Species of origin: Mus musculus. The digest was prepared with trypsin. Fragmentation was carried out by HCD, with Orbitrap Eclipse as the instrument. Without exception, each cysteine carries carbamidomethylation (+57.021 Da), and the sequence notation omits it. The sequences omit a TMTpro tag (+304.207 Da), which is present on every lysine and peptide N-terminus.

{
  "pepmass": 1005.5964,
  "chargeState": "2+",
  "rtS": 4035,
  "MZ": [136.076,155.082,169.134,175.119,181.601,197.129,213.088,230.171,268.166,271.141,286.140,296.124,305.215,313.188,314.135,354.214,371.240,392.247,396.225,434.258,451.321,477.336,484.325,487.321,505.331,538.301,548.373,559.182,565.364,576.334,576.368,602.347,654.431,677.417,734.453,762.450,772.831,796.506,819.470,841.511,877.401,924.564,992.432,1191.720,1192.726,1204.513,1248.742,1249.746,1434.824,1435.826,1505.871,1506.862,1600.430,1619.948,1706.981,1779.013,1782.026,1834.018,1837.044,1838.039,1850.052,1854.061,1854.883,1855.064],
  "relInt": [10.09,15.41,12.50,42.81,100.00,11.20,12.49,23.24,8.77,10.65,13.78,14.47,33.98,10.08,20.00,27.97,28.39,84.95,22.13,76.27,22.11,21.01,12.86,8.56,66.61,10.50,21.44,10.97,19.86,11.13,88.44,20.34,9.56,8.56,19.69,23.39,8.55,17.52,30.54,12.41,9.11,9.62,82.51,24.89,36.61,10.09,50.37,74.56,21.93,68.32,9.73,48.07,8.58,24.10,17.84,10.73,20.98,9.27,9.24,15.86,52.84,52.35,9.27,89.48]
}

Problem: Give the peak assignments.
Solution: 175.119: y1 +R | 371.240: y3 +PV | 484.325: y4 +L | 654.431: y6 +AV | 796.506: y8 +AA | 924.564: y9 +Q | 1191.720: y12 +PGL | 1248.742: y13 +G | 1434.824: y14 +W | 1505.871: y15 +A | 392.247: b1 +S | 505.331: b2 +L | 576.368: b3 +A | 762.450: b4 +W | 819.470: b5 +G | 354.214: y3-NH3 | 487.321: b2-H2O | 477.336: a2 | 548.373: a3 | 734.453: a4 | 268.166: internal-PGL | 271.141: internal-QAA | 313.188: internal-LQA | 396.225: internal-PGLQ | 538.301: internal-PGLQAA | 305.215: cleaved tag | 1192.726: y12 isotope | 1249.746: y13 isotope

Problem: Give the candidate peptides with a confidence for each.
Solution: SLAWGPGLQAAAVLPVR - very strong
Looks chimeric with: EPACDDPDTEQAALAAVDYINK, 3+, precursor 1005.50. Ions: 451.321: y1 | 565.364: y2 | 602.347: b3 | 841.511: y4 | 877.401: b5 | 992.432: b6 | 1204.513: b8